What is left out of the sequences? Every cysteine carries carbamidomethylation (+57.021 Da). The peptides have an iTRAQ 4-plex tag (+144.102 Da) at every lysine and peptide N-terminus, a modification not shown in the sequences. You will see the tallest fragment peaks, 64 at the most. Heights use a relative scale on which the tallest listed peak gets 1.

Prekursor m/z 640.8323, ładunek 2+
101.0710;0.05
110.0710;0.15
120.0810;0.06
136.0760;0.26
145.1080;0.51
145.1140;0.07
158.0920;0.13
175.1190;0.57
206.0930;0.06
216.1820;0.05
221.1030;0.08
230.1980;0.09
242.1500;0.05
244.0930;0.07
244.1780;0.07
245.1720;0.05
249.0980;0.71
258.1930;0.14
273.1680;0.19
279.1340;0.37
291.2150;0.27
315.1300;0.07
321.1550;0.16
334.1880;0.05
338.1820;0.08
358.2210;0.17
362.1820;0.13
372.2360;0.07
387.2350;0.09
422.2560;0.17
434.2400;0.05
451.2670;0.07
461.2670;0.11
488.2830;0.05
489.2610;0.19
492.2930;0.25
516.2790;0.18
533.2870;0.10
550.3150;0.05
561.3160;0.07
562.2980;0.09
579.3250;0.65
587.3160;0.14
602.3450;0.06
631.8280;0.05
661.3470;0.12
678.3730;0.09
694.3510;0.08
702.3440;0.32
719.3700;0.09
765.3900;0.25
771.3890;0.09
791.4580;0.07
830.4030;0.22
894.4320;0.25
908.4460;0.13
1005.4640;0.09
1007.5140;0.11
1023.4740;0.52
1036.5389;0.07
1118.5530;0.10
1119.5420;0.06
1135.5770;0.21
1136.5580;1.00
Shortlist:
1. LEEADQLYR	99%
Molecular formula: C53[13C]3H89N14[15N]O19 | Calculated monoisotopic mass: 1279.6530 Da | Precursor error: -2.3 ppm | Intensity explained: 49% | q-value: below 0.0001 | Protein match: Protein O-mannosyl-transferase TMTC3 (Tmtc3, Q8BRH0) | Measured neutral mass: 1279.650 Da
Peak assignments: 101.0710 -> immonium Q, 136.0760 -> immonium Y, 145.1080 -> cleaved tag, 158.0920 -> y1-NH3, 175.1190 -> y1, 230.1980 -> a1, 242.1500 -> int(QL), 244.0930 -> int(DQ), 258.1930 -> b1, 315.1300 -> int(ADQ), 321.1550 -> y2-NH3, 338.1820 -> y2, 387.2350 -> b2, 434.2400 -> y3-NH3, 451.2670 -> y3, 488.2830 -> a3, 516.2790 -> b3, 561.3160 -> y4-H2O, 562.2980 -> y4-NH3, 579.3250 -> y4, 587.3160 -> b4, 631.8280 -> prec-H2O++, 694.3510 -> y5, 702.3440 -> b5, 765.3900 -> y6, 830.4030 -> b6, 894.4320 -> y7, 1005.4640 -> y8-H2O, 1023.4740 -> y8

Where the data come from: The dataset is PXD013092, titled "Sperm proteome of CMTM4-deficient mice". Organism of origin: Mus musculus. Sample conditions: material: sperm; itraq mix: Cmtm4 knockout and wild type. Proteolytic enzyme: trypsin. Spectrometer: Q Exactive.